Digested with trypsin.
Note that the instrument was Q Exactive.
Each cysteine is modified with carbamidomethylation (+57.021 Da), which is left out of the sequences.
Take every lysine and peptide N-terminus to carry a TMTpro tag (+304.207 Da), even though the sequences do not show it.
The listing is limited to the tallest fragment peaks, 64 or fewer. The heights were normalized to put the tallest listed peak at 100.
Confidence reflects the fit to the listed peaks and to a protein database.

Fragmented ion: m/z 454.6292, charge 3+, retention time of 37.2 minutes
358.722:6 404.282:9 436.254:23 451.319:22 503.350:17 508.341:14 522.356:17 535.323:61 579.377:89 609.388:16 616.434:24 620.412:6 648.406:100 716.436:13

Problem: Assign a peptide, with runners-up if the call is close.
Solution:
- VVLHTGK - secure, 99%

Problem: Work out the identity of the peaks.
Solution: y1 451.319, y2 508.341, y3 609.388, b1 404.282, b2 503.350, b3 616.434

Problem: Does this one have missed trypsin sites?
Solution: No missed sites.

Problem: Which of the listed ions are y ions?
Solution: y1, y2 and y3.

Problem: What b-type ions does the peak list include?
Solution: b1, b2 and b3.